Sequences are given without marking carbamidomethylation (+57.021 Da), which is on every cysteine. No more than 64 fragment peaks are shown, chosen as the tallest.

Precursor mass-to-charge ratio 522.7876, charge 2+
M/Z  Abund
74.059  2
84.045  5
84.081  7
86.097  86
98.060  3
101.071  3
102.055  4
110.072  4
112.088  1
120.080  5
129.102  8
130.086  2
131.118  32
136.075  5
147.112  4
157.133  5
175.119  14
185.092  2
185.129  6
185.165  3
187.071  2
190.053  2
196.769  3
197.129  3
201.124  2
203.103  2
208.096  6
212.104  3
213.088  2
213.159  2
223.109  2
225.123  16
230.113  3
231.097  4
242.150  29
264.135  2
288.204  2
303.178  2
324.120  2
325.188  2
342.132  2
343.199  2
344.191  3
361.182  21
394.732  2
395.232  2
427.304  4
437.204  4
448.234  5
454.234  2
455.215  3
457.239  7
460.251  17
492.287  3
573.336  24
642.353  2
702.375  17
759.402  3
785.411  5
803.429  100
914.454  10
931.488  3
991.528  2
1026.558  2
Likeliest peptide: LQTELVGER (prob. 0.99)
Formula: C44H77N13O16
Calculated monoisotopic mass: 1043.5611 Da
Mass error: -0.5 ppm
Bonds covered: 7 of 8
Protein: Chitin synthase A (SMACR_01799, A0A8S9A0I3)
Taxon: Sordaria macrospora
Measured neutral mass: 1043.561 Da
Stretches of unproven order: G7-E8
Peak assignments:
y_1 175.119
y_3 361.182
y_4 460.251
y_5 573.336
y_6 702.375
y_7 803.429
y_8 931.488
b_2 242.150
b_3 343.199
y_7-H2O 785.411
y_8-NH3 914.454
y_8-H2O^2+ 457.239
b_2-NH3 225.123
b_3-H2O 325.188
b_4-H2O 454.234
b_4-NH3 455.215
internal LV-CO 185.165
internal GE 187.071
internal TE-CO 203.103
internal QT-H2O 212.104
internal TE-H2O 213.088
internal LV 213.159
internal QT 230.113
internal TE 231.097
T immonium 74.059
E-H2O immonium 84.045
L/I immonium 86.097
Q immonium 101.071
E immonium 102.055
R-NH3 immonium 112.088

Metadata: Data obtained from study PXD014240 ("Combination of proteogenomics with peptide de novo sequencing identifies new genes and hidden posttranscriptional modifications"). The sample comes from Sordaria macrospora. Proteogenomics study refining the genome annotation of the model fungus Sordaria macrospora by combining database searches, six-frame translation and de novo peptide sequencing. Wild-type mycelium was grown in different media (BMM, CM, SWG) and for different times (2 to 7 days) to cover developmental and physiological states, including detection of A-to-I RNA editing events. Conditions of this sample: strain: R19027 (wild type); genotype: wild type; genome: PRJNA391581; material: mycelium; time: 7 days; medium: BMM liquid medium; method: trypsin digestion, pH 8. Enzyme used for proteolysis: trypsin.